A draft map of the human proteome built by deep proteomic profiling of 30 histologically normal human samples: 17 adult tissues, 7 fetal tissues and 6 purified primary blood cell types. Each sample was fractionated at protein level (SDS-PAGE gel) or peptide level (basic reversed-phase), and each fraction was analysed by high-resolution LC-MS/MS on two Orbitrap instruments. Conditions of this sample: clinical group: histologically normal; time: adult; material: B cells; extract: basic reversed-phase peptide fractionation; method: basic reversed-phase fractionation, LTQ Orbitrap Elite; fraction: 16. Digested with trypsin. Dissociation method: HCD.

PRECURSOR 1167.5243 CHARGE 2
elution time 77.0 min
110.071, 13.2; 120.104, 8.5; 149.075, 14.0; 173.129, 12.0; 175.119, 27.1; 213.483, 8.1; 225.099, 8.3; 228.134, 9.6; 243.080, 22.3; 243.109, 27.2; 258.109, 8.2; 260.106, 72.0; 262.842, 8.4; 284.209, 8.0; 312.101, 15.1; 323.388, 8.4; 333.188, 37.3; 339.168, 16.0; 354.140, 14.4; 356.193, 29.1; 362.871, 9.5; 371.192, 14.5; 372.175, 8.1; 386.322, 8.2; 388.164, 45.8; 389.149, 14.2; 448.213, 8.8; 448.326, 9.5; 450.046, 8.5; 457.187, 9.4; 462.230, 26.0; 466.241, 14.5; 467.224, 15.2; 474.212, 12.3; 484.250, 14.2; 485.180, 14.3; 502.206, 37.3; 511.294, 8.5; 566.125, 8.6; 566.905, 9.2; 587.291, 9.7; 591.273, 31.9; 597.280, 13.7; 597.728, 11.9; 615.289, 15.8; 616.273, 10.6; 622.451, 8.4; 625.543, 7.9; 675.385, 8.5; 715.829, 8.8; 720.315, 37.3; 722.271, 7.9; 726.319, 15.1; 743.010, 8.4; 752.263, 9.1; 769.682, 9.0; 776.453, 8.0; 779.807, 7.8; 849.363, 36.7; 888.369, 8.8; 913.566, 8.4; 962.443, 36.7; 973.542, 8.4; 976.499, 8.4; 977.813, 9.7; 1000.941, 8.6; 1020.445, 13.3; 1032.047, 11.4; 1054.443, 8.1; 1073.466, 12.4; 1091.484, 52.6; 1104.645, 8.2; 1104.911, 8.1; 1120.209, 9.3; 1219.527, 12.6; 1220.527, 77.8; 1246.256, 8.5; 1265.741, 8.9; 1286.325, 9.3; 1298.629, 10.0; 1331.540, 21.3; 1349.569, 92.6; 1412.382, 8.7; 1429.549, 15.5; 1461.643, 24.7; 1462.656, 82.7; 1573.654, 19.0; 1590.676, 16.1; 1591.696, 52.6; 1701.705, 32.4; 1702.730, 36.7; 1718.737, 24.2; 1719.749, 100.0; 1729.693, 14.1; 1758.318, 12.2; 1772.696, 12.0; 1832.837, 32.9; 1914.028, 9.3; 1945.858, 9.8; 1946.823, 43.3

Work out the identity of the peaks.
ion	m/z
y1	175.119
y3	333.188
y4	462.230
y5	591.273
y6	720.315
y7	849.363
y8	962.443
y9	1091.484
y10	1220.527
y11	1349.569
y12	1462.656
y13	1591.696
y14	1719.749
y15	1832.837
b2	260.106
b3	388.164
b4	502.206
b5	615.289
y9-H2O	1073.466
y14-NH3	1702.730
b2-NH3	243.080
b4-NH3	485.180
b5-H2O	597.280
b6-NH3	726.319
a4	474.212
NI internal	228.134
QN internal	243.109
QE internal	258.109
QNI internal	356.193
IQE internal	371.192
ELE internal	372.175
QQNI internal	484.250

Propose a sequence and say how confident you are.
MQQNIQELEEQ[Deamidated]LEEEESAR
Confidence in the match: 99%

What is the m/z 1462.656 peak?
Peak at m/z 1462.656, assigned y12: the last 12 residues (LEEQLEEEESAR), charge 1+.

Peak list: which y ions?
y1, y3, y4, y5, y6, y7, y8, y9, y10, y11, y12, y13, y14 and y15.

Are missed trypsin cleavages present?
No.

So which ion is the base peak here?
What appears at m/z 1719.749 is y14, namely the last 14 residues (QELEEQLEEEESAR), charge 1+.